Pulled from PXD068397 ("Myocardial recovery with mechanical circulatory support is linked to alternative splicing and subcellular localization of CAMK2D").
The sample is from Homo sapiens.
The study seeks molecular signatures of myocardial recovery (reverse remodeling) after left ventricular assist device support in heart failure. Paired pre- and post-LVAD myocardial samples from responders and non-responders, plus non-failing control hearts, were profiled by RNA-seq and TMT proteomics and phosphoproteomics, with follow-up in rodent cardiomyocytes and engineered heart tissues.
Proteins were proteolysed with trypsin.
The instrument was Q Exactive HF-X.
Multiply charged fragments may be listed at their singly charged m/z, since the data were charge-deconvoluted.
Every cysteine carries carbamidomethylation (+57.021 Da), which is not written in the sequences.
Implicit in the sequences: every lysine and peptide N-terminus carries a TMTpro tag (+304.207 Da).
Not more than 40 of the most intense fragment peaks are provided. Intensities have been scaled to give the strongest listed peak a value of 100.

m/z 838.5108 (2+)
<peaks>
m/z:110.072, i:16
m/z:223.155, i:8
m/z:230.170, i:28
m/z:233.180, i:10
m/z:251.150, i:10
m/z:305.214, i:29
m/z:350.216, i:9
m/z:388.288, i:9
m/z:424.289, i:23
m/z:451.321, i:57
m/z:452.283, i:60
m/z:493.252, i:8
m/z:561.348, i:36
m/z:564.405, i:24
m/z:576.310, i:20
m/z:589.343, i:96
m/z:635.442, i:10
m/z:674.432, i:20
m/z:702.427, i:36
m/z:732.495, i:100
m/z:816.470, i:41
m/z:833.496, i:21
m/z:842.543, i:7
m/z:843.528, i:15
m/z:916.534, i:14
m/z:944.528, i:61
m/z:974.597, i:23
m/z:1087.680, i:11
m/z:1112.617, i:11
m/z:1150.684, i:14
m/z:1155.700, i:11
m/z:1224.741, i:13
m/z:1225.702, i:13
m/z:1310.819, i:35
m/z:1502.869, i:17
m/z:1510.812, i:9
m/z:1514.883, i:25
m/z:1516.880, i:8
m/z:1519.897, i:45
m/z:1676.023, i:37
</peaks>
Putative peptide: FHINQPALK
ID confidence: almost certain
Competing matches: -
Modifications: only the fixed ones
Elemental formula: C66[13C]14H128N16[15N]4O18
Share of listed intensity explained: 74%
Backbone bonds with an ion: 8 of 8
Protein match: Outer mitochondrial transmembrane helix translocase (ATAD1, Q8NBU5)
Organism: Homo sapiens
Assigned peaks: Imm-H (110.072), internal HI-CO (223.155), internal HI (251.150), cleaved tag (305.214), a1 (424.289), y1 (451.321), b1 (452.283), internal HINQ (493.252), a2 (561.348), y2 (564.405), b2 (589.343), y3 (635.442), a3 (674.432), b3 (702.427), y4 (732.495), b4 (816.470), y5-NH3 (843.528), a5 (916.534), b5 (944.528), y6 (974.597), y7 (1087.680), b7 (1112.617), y8 (1224.741), b8 (1225.702), precursor (1676.023)